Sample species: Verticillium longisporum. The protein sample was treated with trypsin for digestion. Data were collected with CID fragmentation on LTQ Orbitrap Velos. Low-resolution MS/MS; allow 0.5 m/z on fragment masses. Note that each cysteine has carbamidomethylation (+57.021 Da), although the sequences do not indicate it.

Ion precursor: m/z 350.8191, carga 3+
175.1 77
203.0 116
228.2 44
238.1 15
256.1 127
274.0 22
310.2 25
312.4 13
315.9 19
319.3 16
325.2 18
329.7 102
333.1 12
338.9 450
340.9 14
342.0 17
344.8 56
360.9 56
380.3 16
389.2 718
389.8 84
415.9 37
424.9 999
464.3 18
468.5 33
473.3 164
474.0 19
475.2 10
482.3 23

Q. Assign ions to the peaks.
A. 482.3 [y3 +CFR]; 310.2 [y4(2+) +H]; 360.9 [y5(2+) +T]; 389.2 [y6(2+) +G]; 424.9 [y7(2+) +A]; 468.5 [y8(2+) +S]; 203.0 [b2 +DS]; 274.0 [b3 +A]; 415.9 [y7-H2O(2+)]; 256.1 [b3-H2O]; 344.8 [prec-H2O(3+)]

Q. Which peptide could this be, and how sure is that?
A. DSAGTHCFR, 0.99

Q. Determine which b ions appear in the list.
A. b2 and b3.

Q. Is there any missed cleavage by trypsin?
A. Zero missed sites.

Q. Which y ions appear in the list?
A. y3, y4, y5, y6, y7 and y8.

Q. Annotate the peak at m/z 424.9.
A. The identity of the m/z 424.9 peak is y7(2+): the last 7 residues (AGTHCFR), charge 2+.